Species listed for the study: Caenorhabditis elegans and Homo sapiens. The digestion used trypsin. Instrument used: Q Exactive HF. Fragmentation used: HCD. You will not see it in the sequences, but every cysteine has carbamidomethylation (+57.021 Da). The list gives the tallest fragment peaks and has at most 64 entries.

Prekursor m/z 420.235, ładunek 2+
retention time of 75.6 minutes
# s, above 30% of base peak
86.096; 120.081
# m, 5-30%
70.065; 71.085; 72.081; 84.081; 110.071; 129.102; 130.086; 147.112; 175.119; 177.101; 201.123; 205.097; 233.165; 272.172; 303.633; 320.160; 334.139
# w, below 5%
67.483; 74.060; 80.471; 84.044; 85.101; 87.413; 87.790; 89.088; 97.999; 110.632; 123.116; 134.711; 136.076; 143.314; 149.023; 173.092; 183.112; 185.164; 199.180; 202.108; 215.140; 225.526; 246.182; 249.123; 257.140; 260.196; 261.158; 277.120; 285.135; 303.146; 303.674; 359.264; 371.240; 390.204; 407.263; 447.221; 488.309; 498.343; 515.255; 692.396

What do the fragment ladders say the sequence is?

Precursor record: m/z 420.235 | charge 2+ | neutral mass 838.455 Da.

The y series goes from the C-terminus, and its starting value is water plus a proton (19.018):
y1 147.112: +128.094 = K
y2 246.182: +99.070 = V
y3 359.264: +113.082 = L/I
y4 488.309: +129.045 = E
y6 692.396: +204.087 = tentatively F + G, order unknown
Final y -> MH+: 147.07 = F

Reading, N- to C-terminus: F(204.087 Da)ELVK (unresolved stretches are given as masses). L = Leu or Ile.

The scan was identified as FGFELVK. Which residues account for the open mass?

204.087: GF, 204.090 by calculation
Total: 838.459 Da calculated, 838.455 Da from the precursor.

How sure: firm, 99%
Assignments: 72.081 -> imm. V, 84.044 -> imm. E-H2O, 84.081 -> imm. K-NH3, 86.096 -> imm. L/I, 120.081 -> imm. F, 129.102 -> y1-H2O, 130.086 -> y1-NH3, 147.112 -> y1, 177.101 -> a2, 205.097 -> b2, 246.182 -> y2, 249.123 -> internal FE-CO, 277.120 -> internal FE, 334.139 -> internal GFE, 359.264 -> y3, 390.204 -> internal FEL, 447.221 -> internal GFEL, 488.309 -> y4, 692.396 -> y6